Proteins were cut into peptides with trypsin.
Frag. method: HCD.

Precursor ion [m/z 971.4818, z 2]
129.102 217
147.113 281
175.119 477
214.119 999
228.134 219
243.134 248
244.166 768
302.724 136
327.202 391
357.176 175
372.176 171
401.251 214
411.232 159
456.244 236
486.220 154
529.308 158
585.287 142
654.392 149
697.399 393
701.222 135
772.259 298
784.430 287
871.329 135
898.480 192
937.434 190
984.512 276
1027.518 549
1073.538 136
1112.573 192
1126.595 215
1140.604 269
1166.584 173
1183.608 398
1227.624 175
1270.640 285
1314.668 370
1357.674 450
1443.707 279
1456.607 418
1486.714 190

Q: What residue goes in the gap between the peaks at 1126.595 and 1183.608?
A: The gap equals 57.013 and corresponds to glycine (G), which has a residue mass of 57.021.

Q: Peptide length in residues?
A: The peptide is 19 residues long.

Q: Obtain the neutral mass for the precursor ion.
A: Take the m/z, subtract 1.00728, multiply what remains by 2, and you get 1940.949 Da.

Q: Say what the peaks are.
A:
| m/z | ion |
|---|---|
| 147.113 | y1 +K |
| 244.166 | y2 +P |
| 401.251 | y3 +R[Deamidated] |
| 529.308 | y5 +GA |
| 697.399 | y7 +PA |
| 784.430 | y8 +S |
| 898.480 | y9 +N |
| 1027.518 | y10 +E |
| 1126.595 | y11 +V |
| 1183.608 | y12 +G |
| 1270.640 | y13 +S |
| 1357.674 | y14 +S |
| 1486.714 | y15 +E |
| 214.119 | b2 +VN |
| 327.202 | b3 +L |
| 456.244 | b4 +E |
| 585.287 | b5 +E |
| 129.102 | y1-H2O |
| 1166.584 | y12-NH3 |
| 228.134 | int. NL |
| 243.134 | int. LE |
| 357.176 | int. NLE |
| 372.176 | int. LEE |
| 486.220 | int. NLEE |

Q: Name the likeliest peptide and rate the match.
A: {"VNLEESSGVENSPAGAR[Deamidated]PK": "99%"}

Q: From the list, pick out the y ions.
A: y1, y2, y3, y5, y7, y8, y9, y10, y11, y12, y13, y14 and y15.

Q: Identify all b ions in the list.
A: b2, b3, b4 and b5.

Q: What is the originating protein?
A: Sec1 family domain-containing protein 1 (SCFD1, Q8WVM8), residues 292 to 310.